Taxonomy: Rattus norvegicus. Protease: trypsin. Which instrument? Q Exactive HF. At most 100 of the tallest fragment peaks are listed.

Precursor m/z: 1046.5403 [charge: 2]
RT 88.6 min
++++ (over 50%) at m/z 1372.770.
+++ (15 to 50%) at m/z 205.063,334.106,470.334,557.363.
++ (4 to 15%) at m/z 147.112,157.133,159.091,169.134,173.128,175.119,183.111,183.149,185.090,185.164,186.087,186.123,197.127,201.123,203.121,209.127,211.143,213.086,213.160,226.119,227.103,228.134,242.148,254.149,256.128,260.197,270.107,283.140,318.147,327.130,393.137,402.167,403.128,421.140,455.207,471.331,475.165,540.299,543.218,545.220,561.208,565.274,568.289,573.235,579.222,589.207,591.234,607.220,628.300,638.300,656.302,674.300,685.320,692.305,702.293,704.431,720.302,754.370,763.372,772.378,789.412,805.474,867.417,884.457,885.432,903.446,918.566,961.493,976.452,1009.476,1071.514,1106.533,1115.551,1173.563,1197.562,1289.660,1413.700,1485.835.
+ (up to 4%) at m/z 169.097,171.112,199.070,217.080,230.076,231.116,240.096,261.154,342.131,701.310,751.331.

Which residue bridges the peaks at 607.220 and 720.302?
The spacing of 113.082 matches leucine or isoleucine (L/I), whose residue mass is 113.084.

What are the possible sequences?
M[Oxidation]GESWIPEDLLTFSPILK [0.99]

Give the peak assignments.
147.112 is y1 | 159.091 is Imm-W | 183.149 is IP-CO internal | 199.070 is ES-H2O internal | 205.063 is b2 | 211.143 is IP internal | 217.080 is ES internal | 227.103 is PE internal | 260.197 is y2 | 270.107 is b3-CH4SO | 334.106 is b3 | 342.131 is PED internal | 403.128 is b4-H2O | 421.140 is b4 | 470.334 is y4 | 543.218 is b5-CH4SO | 557.363 is y5 | 579.222 is a5 | 589.207 is b5-H2O | 607.220 is b5 | 656.302 is b6-CH4SO | 692.305 is a6 | 702.293 is b6-H2O | 704.431 is y6 | 720.302 is b6 | 805.474 is y7 | 918.566 is y8 | 1372.770 is y12 | 1485.835 is y13

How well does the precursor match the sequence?
Calculated m/z: 1046.5372; error: +3.0 ppm.

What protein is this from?
COX15 homolog, cytochrome c oxidase assembly protein (Yeast), isoform CRA_a (Cox15, A6JHD6), residues 300 to 317.